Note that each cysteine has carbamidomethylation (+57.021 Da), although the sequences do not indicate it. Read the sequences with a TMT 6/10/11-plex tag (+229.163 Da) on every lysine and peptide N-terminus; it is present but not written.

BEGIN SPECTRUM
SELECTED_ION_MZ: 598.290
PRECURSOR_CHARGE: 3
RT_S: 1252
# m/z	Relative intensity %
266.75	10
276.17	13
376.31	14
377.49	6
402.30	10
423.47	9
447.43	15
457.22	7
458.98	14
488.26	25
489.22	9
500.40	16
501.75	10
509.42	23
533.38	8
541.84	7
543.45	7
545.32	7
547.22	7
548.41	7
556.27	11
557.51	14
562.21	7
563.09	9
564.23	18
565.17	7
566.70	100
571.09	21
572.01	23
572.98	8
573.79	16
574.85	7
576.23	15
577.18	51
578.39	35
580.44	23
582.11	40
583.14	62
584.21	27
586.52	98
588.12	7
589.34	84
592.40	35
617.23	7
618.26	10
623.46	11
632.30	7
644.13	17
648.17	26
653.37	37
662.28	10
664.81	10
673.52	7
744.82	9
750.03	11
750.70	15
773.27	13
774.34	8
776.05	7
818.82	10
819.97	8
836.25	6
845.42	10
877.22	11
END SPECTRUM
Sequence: QVVCEATQCPDTR
How sure: good, 85%
Could also be: something else - speculative, 15%
Modifications: only the fixed ones | Molecular formula: C69[13C]4H122N21[15N]O26S2 | Calculated monoisotopic mass: 1791.8447 Da | Bonds covered: 8 of 12 | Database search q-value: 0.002 | Source protein: Importin subunit beta-1 (KPNB1, Q14974) | Location: 220-232 | Species: Homo sapiens | Order not shown by the fragments: Q1-V2, C4-E5, P10-D11, T12-R13
Identified fragments: y2 at 276.17 | b2 at 457.22 | b6^2 at 458.98 | y4 at 488.26 | y4 M+1 at 489.22 | b7-18^2 at 500.40 | b7^2 at 509.42 | b3 at 556.27 | parent-18^3 at 592.40 | y5 at 648.17 | b9^2 at 653.37 | b5 at 845.42 | y7 at 877.22

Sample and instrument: The specimen is from Homo sapiens. Sample details: run type: fraction series; material: hiPSC-derived pancreatic endocrine cells and adult pancreatic islets (mixed in TMT pool); extract: basic pH reversed-phase peptide fraction. Peptides were generated by digestion with trypsin. MS/MS on Orbitrap Fusion, fragmentation by CID. Low-resolution MS/MS; allow 0.5 m/z on fragment masses.